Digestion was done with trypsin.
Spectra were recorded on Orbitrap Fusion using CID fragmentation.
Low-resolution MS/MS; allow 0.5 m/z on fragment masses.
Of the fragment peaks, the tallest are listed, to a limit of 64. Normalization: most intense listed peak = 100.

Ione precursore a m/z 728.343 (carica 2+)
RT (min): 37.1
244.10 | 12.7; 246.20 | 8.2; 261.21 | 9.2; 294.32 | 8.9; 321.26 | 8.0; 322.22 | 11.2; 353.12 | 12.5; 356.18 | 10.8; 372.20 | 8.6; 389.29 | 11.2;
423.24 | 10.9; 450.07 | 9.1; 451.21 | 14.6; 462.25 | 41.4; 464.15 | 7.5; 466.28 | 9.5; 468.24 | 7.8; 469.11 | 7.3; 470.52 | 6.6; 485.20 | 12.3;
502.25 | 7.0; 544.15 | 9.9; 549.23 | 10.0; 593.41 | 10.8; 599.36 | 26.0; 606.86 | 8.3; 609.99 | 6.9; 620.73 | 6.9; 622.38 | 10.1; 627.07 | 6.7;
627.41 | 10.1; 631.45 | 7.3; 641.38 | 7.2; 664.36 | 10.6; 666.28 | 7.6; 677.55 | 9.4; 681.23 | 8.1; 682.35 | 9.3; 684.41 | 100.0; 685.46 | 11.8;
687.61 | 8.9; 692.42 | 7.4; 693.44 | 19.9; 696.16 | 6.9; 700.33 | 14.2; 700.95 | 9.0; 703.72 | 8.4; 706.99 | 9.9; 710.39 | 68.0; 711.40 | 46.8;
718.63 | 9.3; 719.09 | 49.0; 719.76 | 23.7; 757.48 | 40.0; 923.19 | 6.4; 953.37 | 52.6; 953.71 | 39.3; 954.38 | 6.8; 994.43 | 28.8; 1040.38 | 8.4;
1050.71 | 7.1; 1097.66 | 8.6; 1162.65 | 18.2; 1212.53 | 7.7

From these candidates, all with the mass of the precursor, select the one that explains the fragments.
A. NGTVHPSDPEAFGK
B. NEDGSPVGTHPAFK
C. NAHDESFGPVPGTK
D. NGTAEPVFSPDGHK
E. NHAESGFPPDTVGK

Answer: B (NEDGSPVGTHPAFK). b and y ions matched: 3 for A, 14 for B, 0 for C, 0 for D and 3 for E.

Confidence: 99%
Matched peaks: 244.10 is b2, 294.32 is y2, 462.25 is y4, 468.24 is y9-18^2, 485.20 is b5-18, 549.23 is y11^2, 599.36 is y5, 606.86 is y12^2, 681.23 is b7-18, 682.35 is b7-17 or y6-18, 700.33 is y6, 719.09 is parent-18^2, 757.48 is y7, 953.37 is y9, 994.43 is b10, 1040.38 is y10, 1097.66 is y11, 1162.65 is b12, 1212.53 is y12